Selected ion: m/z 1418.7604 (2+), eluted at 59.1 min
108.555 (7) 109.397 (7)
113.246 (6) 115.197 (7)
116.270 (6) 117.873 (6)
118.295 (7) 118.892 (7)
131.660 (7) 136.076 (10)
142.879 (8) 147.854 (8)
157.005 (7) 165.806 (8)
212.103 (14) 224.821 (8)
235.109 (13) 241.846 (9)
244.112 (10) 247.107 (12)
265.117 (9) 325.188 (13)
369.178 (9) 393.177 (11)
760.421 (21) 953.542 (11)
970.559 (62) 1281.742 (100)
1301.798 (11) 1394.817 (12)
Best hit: YAYTQPNIYNTLLPTLPIAGVDGTLK - 0.60
Fragment assignments: 1281.742 y13, 970.559 y10, 760.421 y8, 212.103 internal PN, 325.188 internal PNI, 235.109 b2, 1394.817 y14, 247.107 internal YT-H2O, 393.177 internal YTQ, 136.076 immonium Y, 265.117 internal YT

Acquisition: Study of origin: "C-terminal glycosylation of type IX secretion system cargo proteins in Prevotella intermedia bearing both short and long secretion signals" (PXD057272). The material is from Prevotella intermedia ATCC 25611 = DSM 20706. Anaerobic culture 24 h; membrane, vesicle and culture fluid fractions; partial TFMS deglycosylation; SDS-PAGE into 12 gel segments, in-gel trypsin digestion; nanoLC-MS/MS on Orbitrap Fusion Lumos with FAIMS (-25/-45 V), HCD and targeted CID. Sample conditions: strain: ATCC 25611; medium: brain-heart infusion and tryptic soy broth with hemin, vitamin K and cysteine; time: 24 h growth. The peptides result from digestion with trypsin. Measured on Orbitrap Fusion Lumos.